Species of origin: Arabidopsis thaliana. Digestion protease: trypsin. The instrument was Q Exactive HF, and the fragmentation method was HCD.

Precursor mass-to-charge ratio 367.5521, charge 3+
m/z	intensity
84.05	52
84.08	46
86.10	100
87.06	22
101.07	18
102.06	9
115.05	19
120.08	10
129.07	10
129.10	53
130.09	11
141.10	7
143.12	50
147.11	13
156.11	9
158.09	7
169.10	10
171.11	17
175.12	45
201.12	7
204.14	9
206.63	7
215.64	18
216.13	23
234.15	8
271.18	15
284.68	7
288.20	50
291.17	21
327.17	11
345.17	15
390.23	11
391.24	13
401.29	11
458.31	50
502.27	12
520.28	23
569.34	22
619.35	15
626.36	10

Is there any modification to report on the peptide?
The answer is no.

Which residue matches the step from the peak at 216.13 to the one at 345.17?
Observed difference: 129.04. Matching residue: glutamate (E). Residue mass: 129.04.

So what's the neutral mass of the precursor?
1099.634 Da = 3 × (m/z − 1.00728).

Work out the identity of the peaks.
84.05 (E-H2O immonium); 84.08 (K-NH3 immonium); 86.10 (L/I immonium); 101.07 (Q immonium); 102.06 (E immonium); 143.12 (int. IG-CO); 158.09 (y1-NH3); 171.11 (int. IG); 175.12 (y1); 216.13 (b2); 271.18 (y2-NH3); 288.20 (y2); 327.17 (b3-H2O); 345.17 (b3); 401.29 (y3); 458.31 (y4); 569.34 (y5-NH3); 626.36 (y6-NH3)

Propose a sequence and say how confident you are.
SKEIGQGIIR (confidence 0.99)

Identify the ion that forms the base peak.
The annotation at m/z 86.10 is L/I immonium, which stands for the immonium ion of leucine or isoleucine.

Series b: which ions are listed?
b2 and b3.